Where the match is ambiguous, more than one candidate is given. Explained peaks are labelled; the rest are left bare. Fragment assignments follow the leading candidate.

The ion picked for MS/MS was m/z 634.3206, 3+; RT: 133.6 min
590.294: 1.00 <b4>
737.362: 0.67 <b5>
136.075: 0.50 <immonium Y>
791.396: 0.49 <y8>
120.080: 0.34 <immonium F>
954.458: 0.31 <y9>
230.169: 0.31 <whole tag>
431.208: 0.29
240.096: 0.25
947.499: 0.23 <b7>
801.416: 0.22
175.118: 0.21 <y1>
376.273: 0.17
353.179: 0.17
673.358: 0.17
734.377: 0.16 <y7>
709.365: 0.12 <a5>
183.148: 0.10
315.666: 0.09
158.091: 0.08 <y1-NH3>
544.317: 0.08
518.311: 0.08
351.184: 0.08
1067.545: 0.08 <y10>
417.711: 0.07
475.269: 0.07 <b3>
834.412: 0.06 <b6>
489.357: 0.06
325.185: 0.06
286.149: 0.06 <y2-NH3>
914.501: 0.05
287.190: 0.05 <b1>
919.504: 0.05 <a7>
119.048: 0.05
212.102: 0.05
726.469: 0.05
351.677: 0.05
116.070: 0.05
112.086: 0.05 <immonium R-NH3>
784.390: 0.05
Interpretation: (+229.16)-GTSDFPLYGGSSTVQR
P(correct): 0.99
Next best: nothing close
Modifications: a TMT 6/10/11-plex tag on the N-terminus; Chemical formula: C80[13C]4H130N21[15N]O28; Precursor mass error: -6.8 ppm; Matched intensity: 69%; Backbone bonds with an ion: 9 of 15; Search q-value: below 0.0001; Neutral mass: 1899.940 Da

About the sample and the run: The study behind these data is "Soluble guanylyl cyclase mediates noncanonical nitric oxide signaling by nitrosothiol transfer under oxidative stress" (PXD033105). The study covers Mus musculus and Rattus norvegicus. Cleavage enzyme: trypsin. Instrument used: Q Exactive HF.